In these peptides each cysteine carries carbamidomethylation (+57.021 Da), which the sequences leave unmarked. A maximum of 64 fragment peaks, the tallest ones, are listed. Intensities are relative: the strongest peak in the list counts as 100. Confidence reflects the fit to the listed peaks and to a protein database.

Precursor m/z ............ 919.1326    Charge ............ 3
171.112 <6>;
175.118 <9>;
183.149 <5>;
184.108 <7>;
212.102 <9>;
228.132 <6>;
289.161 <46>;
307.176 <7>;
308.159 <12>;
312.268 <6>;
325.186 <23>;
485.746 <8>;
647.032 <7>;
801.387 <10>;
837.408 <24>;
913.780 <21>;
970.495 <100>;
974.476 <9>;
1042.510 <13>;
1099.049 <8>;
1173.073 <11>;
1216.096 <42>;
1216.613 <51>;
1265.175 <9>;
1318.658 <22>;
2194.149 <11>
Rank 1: NPISFIHDVGAGGLSNALPELINDGGR + a sodium ion in place of a proton (+21.982 Da) (site open)
How sure: toss-up, 40%
Observed mass: 2754.376 Da
Peaks accounted for: y1 (175.118), y3 (289.161), y9 (970.495), y9++ (485.746), y21++ (1042.510), y22++ (1099.049), y24++ (1216.096), b2 (212.102), b3 (325.186), b16++ (801.387), b3-H2O (307.176), b3-NH3 (308.159), a2 (184.108), internal-GL (171.112), internal-IN (228.132)

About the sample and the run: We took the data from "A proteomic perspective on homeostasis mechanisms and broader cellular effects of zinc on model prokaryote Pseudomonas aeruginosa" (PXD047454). The sample was taken from Pseudomonas aeruginosa PAO1. Recorded for this sample: material: cells; medium: M9 minimal medium; time: 16 h (mid-log phase). The enzyme used for digestion was trypsin. The instrument used was Q Exactive.